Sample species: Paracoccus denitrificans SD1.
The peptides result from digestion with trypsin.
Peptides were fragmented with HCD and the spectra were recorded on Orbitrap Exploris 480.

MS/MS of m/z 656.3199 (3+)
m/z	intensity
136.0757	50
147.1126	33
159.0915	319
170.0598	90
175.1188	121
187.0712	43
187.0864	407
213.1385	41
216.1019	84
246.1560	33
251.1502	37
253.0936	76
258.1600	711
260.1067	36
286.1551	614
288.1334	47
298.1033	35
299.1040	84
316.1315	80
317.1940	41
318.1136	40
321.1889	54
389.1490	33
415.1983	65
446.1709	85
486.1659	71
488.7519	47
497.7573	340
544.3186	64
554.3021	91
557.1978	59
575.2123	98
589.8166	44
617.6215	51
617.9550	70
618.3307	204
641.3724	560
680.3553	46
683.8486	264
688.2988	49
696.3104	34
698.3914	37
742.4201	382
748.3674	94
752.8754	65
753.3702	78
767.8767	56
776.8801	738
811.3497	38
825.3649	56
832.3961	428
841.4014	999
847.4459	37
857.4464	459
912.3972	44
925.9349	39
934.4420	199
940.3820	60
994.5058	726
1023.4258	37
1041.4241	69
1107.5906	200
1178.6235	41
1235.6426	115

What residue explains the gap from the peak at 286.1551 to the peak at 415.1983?
It works out to 129.0432, which fits glutamate (E) (residue mass 129.0426).

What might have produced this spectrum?
  VWEGEMGAIHDTPGGLAAR (confidence 99%)

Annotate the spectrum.
imm W 159.0915
y1 175.1188
internal EG 187.0712
y2 246.1560
internal IH 251.1502
internal HD 253.0936
a2 258.1600
internal MGA 260.1067
b2 286.1551
internal WE-CO 288.1334
internal WE 316.1315
y3 317.1940
internal GEM 318.1136
y7²⁺ 321.1889
internal EMGA 389.1490
b3 415.1983
y10-H2O²⁺ 488.7519
y10²⁺ 497.7573
y6 544.3186
y11²⁺ 554.3021
y12²⁺ 589.8166
y13²⁺ 618.3307
y7 641.3724
y14²⁺ 683.8486
y8 742.4201
y15²⁺ 748.3674
y16-H2O²⁺ 767.8767
y16²⁺ 776.8801
y17-H2O²⁺ 832.3961
y17²⁺ 841.4014
y9 857.4464
y18-NH3²⁺ 925.9349
y18²⁺ 934.4420
y10 994.5058
y11 1107.5906
y12 1178.6235
y13 1235.6426

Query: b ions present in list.
b2 and b3.